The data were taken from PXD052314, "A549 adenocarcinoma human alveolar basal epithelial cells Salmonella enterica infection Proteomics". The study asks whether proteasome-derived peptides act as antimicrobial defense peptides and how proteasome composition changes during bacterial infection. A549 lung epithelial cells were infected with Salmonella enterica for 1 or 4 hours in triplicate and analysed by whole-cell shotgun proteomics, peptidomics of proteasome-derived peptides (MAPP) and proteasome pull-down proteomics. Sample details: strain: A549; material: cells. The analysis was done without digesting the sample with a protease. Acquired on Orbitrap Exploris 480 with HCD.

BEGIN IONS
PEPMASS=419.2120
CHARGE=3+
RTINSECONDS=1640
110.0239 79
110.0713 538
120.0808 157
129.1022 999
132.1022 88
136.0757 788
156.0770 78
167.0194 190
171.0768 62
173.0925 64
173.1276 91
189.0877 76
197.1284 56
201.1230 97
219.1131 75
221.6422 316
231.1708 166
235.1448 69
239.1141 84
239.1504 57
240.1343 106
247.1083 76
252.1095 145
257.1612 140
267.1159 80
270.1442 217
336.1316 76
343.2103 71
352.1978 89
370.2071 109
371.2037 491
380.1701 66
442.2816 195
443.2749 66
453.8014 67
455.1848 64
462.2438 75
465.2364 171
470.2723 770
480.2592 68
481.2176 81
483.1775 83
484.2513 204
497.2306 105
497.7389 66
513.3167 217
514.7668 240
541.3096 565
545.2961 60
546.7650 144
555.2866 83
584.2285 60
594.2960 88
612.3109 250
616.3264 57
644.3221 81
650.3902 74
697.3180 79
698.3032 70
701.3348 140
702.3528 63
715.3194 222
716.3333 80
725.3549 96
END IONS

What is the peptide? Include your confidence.
VRDVACGANHTL (firm)

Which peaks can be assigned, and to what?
{"b4": 470.2723, "b5": 541.3096, "imm(H)": 110.0713, "b3": 371.2037, "y6": 612.3109, "y7": 715.3194, "a5": 513.3167, "y4": 484.2513, "b2-NH3++": 120.0808, "b7": 701.3348, "y3": 370.2071, "y3-H2O": 352.1978, "y6-H2O": 594.2960, "y1": 132.1022, "y5": 555.2866, "b6": 644.3221, "a3": 343.2103, "int(GANH)": 380.1701, "a6": 616.3264, "b2-NH3": 239.1504}

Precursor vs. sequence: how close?
From the calculated m/z, 419.2119, an error of +0.2 ppm follows.